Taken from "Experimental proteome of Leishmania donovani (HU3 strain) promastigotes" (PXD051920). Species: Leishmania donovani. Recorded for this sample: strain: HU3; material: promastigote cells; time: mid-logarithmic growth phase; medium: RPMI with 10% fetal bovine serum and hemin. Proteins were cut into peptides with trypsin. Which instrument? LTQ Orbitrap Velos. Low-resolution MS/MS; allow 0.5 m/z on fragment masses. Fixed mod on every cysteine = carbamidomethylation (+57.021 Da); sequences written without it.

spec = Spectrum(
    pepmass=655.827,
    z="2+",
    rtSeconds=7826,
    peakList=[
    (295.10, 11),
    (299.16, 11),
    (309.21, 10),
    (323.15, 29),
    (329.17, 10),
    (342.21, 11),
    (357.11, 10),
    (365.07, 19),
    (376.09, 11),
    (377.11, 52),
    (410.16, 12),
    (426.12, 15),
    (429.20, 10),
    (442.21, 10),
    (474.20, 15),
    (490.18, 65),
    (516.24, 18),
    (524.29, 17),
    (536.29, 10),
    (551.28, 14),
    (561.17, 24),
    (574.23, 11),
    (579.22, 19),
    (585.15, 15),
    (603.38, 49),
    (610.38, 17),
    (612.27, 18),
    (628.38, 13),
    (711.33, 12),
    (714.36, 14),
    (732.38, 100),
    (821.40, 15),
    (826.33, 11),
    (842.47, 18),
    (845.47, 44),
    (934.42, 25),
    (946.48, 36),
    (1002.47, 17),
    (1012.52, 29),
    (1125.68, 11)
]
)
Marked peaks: 365.07 [b3], 377.11 [y3], 490.18 [y4], 561.17 [b5-H2O], 579.22 [b5], 603.38 [y5], 714.36 [y6-H2O], 732.38 [y6], 821.40 [b7], 845.47 [y7], 934.42 [b8], 946.48 [y8]
Candidate peptides: {"FGCTLELISDR": "99%"}
PTMs: only the fixed ones | Elemental formula: C56H91N15O19S | Intensity explained: 54% | Backbone bonds with an ion: 6 of 10 | Measured neutral mass: 1309.639 Da | Stretches of unproven order: F1-C3, S9-R11